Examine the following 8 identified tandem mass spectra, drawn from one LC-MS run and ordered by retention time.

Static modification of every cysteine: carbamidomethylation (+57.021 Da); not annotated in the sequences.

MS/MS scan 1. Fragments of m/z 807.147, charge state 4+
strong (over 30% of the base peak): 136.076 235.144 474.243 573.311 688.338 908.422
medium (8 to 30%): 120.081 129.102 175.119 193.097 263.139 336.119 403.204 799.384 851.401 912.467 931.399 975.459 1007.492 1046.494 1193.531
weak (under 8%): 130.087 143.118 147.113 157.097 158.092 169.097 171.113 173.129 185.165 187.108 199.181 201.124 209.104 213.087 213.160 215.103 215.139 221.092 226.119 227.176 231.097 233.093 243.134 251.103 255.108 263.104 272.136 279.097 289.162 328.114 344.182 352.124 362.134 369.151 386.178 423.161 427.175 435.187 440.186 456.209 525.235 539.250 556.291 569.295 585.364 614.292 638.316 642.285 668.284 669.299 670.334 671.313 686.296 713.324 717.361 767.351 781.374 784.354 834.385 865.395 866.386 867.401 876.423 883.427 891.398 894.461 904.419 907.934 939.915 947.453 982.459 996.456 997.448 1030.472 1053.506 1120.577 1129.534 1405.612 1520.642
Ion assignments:
175.119,y1 +R
289.162,y2 +N
403.204,y3 +N
474.243,y4 +A
573.311,y5 +V
688.338,y6 +D
851.401,y7 +Y
908.422,y8 +G
1007.492,y9 +V
1120.577,y10 +I
263.139,b2 +YV
525.235,b4 +FD
638.316,b5 +I
904.419,b7 +EH
975.459,b8 +A
1046.494,b9 +A
1193.531,b10 +M(+15.99)
1405.612,b12 +PD
1520.642,b13 +D
939.915,b16^2+ +KTE
996.456,b17^2+ +L
158.092,y1-NH3
272.136,y2-NH3
386.178,y3-NH3
670.334,y6-H2O
671.313,y6-NH3
891.398,y8-NH3
1129.534,b10-CH4SO
866.386,b15-H2O^2+
931.399,b16-NH3^2+
235.144,a2
876.423,a7
129.102,internal VG-CO
143.118,internal VA-CO
157.097,internal VG
171.113,internal VA
185.165,internal IV-CO
187.108,internal DV-CO
193.097,internal GY-CO
199.181,internal LI-CO
209.104,internal HA
213.087,internal PD
213.160,internal IV
215.103,internal DV
215.139,internal IE-CO
221.092,internal GY
227.176,internal LI
231.097,internal TE
243.134,internal IE
251.103,internal YD-CO
263.104,internal FD
279.097,internal YD
328.114,internal PDD
336.119,internal GYD
344.182,internal TEL
427.175,internal HAAM(+15.99)
435.187,internal VGYD
456.209,internal PDDK
686.296,internal PDDKTE
120.081,Imm-F
136.076,Imm-Y
Proposed peptide: YVFDIEHAAM(+15.99)PDDKTELIIVGYDVANNR with an M+1 precursor
Reliability: 99%
Formula: C143H218N36O47S
Measured neutral mass: 3224.559 Da (M+1 peak)

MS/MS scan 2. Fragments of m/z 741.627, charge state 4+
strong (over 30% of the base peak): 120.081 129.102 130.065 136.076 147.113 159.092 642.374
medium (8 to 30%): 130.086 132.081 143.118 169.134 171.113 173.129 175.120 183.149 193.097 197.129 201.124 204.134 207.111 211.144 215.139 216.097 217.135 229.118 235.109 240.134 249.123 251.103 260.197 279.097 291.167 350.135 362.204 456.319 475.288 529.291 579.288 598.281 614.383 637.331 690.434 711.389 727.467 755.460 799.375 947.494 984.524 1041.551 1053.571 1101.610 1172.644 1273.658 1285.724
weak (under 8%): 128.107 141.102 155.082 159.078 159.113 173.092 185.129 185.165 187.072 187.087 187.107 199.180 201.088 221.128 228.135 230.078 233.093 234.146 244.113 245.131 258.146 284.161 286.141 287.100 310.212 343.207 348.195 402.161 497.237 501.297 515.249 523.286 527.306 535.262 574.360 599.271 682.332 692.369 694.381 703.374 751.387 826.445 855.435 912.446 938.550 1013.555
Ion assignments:
147.113,y1 +K
204.134,y2 +G
291.167,y3 +S
362.204,y4 +A
475.288,y5 +L
574.360,y6 +V
826.445,y8 +DH
1053.571,y11 +GGL
1273.658,y13 +GY
637.331,y13^2+
751.387,y15^2+ +DI
579.288,y17^3+ +AY
343.207,b3 +RSV
529.291,b4 +W
642.374,b5 +I
755.460,b6 +L
984.524,b9 +GGD
1041.551,b10 +G
129.102,y1-H2O
130.086,y1-NH3
187.107,y2-NH3
173.092,y4-NH3^2+
501.297,a4
614.383,a5
727.467,a6
1013.555,a10
216.097,internal ASG
228.135,internal LGG
230.078,internal GGD
286.141,internal DIG
287.100,internal GGDG
350.135,internal AYD
136.076,Imm-Y
159.092,Imm-W
Proposed peptide: RSVWILGGDGWAYDIGYGGLDHVLASGK with an M+1 precursor
Reliability: 99%
Formula: C136H200N36O39
Measured neutral mass: 2962.479 Da (M+1 peak)

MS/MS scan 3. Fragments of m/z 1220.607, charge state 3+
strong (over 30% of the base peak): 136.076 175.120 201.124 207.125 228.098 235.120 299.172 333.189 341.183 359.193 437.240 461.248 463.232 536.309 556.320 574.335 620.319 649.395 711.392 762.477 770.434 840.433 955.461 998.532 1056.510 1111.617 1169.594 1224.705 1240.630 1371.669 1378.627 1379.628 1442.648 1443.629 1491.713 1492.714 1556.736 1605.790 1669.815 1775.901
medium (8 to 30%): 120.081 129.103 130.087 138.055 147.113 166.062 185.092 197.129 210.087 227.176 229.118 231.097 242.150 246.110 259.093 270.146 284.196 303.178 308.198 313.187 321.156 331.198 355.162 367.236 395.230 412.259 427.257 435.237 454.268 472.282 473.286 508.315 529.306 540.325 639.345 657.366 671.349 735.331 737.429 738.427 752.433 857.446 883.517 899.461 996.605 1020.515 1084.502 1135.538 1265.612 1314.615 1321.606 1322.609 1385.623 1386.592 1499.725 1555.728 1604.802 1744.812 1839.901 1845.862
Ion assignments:
175.120,y1 +R
333.189,y3 +GT
461.248,y4 +Q
574.335,y5 +L
711.392,y6 +H
840.433,y7 +E
955.461,y8 +D
1056.510,y9 +T
1169.594,y10 +L
1240.630,y11 +A
1371.669,y12 +M
1499.725,y14 +GA
1744.812,y17 +GMG
1845.862,y18 +T
229.118,b2 +DI
463.232,b4 +PH
899.461,b8
998.532,b9 +V
1111.617,b10 +L
1224.705,b11 +I
1322.609,y25-NH3^2+
1492.714,y28-H2O^2+
201.124,a2
435.237,a4
299.172,internal LQG
308.198,internal PPL
437.240,internal PPLE
536.309,internal PPLEV
649.395,internal PPLEVL
671.349,internal PHPPLE
Proposed peptide: DIPHPPLEVLITTEEETGMGGAMALTDEHLQGTR with an M+1 precursor
Reliability: 90%
Formula: C156H252N42O55S2
Measured neutral mass: 3658.799 Da (M+1 peak)

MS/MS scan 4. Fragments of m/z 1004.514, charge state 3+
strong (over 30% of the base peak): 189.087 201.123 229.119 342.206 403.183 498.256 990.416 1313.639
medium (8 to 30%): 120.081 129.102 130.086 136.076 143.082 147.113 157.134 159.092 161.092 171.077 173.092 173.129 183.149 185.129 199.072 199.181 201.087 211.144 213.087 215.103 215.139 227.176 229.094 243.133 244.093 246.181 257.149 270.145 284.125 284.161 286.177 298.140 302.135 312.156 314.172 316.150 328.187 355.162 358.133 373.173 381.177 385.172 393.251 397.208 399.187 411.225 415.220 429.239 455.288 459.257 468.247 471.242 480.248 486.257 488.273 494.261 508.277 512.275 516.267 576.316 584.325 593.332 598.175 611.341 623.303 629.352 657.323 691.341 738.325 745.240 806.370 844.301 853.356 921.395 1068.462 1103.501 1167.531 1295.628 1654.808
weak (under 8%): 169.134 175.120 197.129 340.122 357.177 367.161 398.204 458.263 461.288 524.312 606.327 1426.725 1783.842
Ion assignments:
147.113,y1 +K
246.181,y2 +V
393.251,y3 +F
197.129,y3^2+
508.277,y4 +D
623.303,y5 +D
312.156,y5^2+
738.325,y6 +D
853.356,y7 +D
990.416,y8 +H
1103.501,y9 +L
1313.639,y11 +PL
657.323,y11^2+
1426.725,y12 +I
1654.808,y14 +NN
1783.842,y15 +E
189.087,b2 +ST
403.183,b4 +VD
516.267,b5 +L
629.352,b6 +L
129.102,y1-H2O
130.086,y1-NH3
1295.628,y11-H2O
171.077,b2-H2O
270.145,b3-H2O
385.172,b4-H2O
498.256,b5-H2O
611.341,b6-H2O
161.092,a2
488.273,a5
284.125,internal AET-H2O
286.177,internal TAI
298.140,internal TVD-H2O
302.135,internal AET
314.172,internal IAE
316.150,internal TVD
328.187,internal VDL
342.206,internal DLL
357.177,internal IEN
358.133,internal ENN
373.173,internal AETA
415.220,internal IAET
455.288,internal DLLI
461.288,internal PLLH
576.316,internal PLLHD
691.341,internal PLLHDD
120.081,Imm-F
Proposed peptide: STVDLLIAETAIENNIPLLHDDDDFVK with an M+1 precursor
Reliability: 99%
Formula: C133H212N32O47
Measured neutral mass: 3010.520 Da (M+1 peak)

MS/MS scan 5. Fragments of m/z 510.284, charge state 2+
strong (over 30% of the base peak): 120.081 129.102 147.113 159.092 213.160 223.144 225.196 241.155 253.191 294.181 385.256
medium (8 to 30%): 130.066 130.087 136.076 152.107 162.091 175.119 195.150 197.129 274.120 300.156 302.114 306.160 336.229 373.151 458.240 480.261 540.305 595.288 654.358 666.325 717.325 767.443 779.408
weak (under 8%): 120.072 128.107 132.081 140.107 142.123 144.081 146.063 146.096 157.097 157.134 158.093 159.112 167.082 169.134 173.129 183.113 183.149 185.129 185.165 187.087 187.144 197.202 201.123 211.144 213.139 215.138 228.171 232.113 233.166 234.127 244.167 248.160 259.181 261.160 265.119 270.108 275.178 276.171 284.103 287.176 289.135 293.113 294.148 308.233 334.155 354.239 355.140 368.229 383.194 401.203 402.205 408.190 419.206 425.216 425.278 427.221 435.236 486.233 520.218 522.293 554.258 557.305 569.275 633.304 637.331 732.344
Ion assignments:
147.113,y1 +K
294.181,y2 +F
480.261,y3 +W
595.288,y4 +D
666.325,y5 +A
779.408,y6 +L
140.107,b1 +(+26.02)-L
241.155,b2 +T
354.239,b3 +L
425.278,b4 +A
540.305,b5 +D
129.102,y1-H2O
130.087,y1-NH3
276.171,y2-H2O
223.144,b2-H2O
336.229,b3-H2O
522.293,b5-H2O
213.160,a2
157.134,internal LA-CO
185.129,internal LA
187.144,internal TL-CO
197.129,internal TL-H2O
215.138,internal TL
274.120,internal DW-CO
300.156,internal LAD
302.114,internal DW
306.160,internal WF-CO
334.155,internal WF
373.151,internal ADW
401.203,internal TLAD
486.233,internal LADW
520.218,internal ADWF
120.081,Imm-F
159.092,Imm-W
Proposed peptide: (+26.02)-LTLADWFK
Reliability: 90%
Measured neutral mass: 1018.553 Da

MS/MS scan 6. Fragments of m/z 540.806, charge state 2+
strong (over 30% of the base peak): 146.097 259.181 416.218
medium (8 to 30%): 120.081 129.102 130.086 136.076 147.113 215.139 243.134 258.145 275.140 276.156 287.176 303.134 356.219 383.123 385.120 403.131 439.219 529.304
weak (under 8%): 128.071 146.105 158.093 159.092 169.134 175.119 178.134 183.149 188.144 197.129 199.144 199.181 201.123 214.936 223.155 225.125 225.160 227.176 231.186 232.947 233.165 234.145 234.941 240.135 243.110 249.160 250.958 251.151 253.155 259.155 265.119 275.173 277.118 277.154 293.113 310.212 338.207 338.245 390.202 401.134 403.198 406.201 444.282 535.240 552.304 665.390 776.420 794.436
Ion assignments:
147.113,y1 +K
276.156,y2 +E
439.219,y3 +Y
552.304,y4 +I
665.390,y5 +L
794.436,y6 +E
287.176,b2 +(+26.02)-IF
416.218,b3 +E
529.304,b4 +L
129.102,y1-H2O
130.086,y1-NH3
258.145,y2-H2O
776.420,y6-H2O
259.181,a2
199.181,internal LI-CO
215.139,internal EL-CO
225.125,internal EL-H2O
227.176,internal LI
243.134,internal EL
249.160,internal IY-CO
265.119,internal YE-CO
277.118,internal FE
277.154,internal IY
293.113,internal YE
338.207,internal ELI-H2O
356.219,internal ELI
390.202,internal FEL
406.201,internal IYE
120.081,Imm-F
136.076,Imm-Y
Proposed peptide: (+26.02)-IFELIYEK
Reliability: 90%
Measured neutral mass: 1079.597 Da

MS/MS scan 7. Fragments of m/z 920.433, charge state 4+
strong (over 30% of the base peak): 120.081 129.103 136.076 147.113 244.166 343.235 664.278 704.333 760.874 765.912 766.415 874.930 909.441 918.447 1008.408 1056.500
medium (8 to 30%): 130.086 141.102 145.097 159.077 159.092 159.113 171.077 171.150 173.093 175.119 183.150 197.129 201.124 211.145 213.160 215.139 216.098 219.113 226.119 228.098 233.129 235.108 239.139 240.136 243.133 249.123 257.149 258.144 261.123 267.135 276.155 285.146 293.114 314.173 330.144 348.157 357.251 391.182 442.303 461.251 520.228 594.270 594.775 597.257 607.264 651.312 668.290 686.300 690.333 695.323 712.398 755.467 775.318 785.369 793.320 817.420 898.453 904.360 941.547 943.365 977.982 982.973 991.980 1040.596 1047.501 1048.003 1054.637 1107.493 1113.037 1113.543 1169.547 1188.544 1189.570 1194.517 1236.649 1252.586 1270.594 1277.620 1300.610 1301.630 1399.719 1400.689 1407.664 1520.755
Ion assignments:
147.113,y1 +K
276.155,y2 +E
391.182,y3 +D
520.228,y4 +E
607.264,y5 +S
664.278,y6 +G
793.320,y7 +E
1008.408,y9 +SQ
1107.493,y10 +V
1194.517,y11 +S
293.114,b2 +EY
943.365,b7
1169.547,b9 +IL
1270.594,b10 +T
1407.664,b11 +H
704.333,b11^2+
1520.755,b12 +I
760.874,b12^2+
817.420,b13^2+ +I
874.930,b14^2+ +D
918.447,b15^2+ +S
991.980,b16^2+ +F
1056.500,b17^2+ +E
1113.037,b18^2+ +L
129.103,y1-H2O
130.086,y1-NH3
258.144,y2-H2O
775.318,y7-H2O
904.360,y8-NH3
668.290,y13-NH3^2+
1252.586,b10-H2O
695.323,b11-H2O^2+
909.441,b15-H2O^2+
982.973,b16-H2O^2+
1047.501,b17-H2O^2+
1048.003,b17-NH3^2+
1277.620,b22-NH3^2+
159.077,internal SA
197.129,internal LT-H2O
215.139,internal LT
216.098,internal SQ
235.108,internal SF
243.133,internal EL
120.081,Imm-F
136.076,Imm-Y
1113.543,b18^2+ iso1
Proposed peptide: EYDTYRDILTHIIDSFELTSASVSQEGSEDEK with an M+1 precursor
Reliability: 99%
Formula: C158H241N39O62
Measured neutral mass: 3677.703 Da (M+1 peak)

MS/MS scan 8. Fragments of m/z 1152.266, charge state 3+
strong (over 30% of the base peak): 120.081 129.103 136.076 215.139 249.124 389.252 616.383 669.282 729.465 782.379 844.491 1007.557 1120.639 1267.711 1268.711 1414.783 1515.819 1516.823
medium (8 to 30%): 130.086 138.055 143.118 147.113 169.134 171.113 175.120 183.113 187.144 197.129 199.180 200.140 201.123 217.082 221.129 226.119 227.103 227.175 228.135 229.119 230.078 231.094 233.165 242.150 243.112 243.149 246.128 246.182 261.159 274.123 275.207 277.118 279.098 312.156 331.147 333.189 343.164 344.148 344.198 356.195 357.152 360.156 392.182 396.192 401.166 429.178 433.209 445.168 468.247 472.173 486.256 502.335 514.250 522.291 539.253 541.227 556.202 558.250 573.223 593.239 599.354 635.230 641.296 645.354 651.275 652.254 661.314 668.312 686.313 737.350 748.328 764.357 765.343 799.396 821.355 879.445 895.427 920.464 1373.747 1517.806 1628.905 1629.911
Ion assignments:
147.113,y1 +K
275.207,y2 +K
389.252,y3 +N
502.335,y4 +L
616.383,y5 +N
729.465,y6 +I
844.491,y7 +D
1007.557,y8 +Y
1120.639,y9 +L
1267.711,y10 +F
1414.783,y11 +F
1515.819,y12 +T
1628.905,y13 +L
215.139,b2 +IT
558.250,b5 +DNN
686.313,b6 +Q
799.396,b7 +L
129.103,y1-H2O
130.086,y1-NH3
599.354,y5-NH3
197.129,b2-H2O
312.156,b3-H2O
541.227,b5-NH3
669.282,b6-NH3
782.379,b7-NH3
187.144,a2
183.113,internal SL-H2O
199.180,internal LL-CO
200.140,internal IN-CO
201.123,internal SL
217.082,internal TD
221.129,internal FT-CO
227.175,internal LL
228.135,internal IN
229.119,internal DI
230.078,internal DN
233.165,internal LF-CO
242.150,internal QL
249.124,internal FT
261.159,internal LF
279.098,internal YD
343.164,internal DIN
356.195,internal NQL
357.152,internal NNQ
392.182,internal LYD
396.192,internal TFF
445.168,internal TDNN
539.253,internal FLYD
120.081,Imm-F
136.076,Imm-Y
1268.711,y10 iso1
1516.823,y12 iso1
1629.911,y13 iso1
Proposed peptide: ITDNNQLLFTEYDGSLLTFFLYDINLNKK with an M+2 precursor
Reliability: 99%
Formula: C160H242N36O49
Measured neutral mass: 3453.776 Da (M+2 peak)

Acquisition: Source organism: Treponema denticola ATCC 35405. Sample conditions: strain: ATCC 35405. Digestion: trypsin. The mass spectrometer used was Q Exactive, with HCD as the fragmentation method.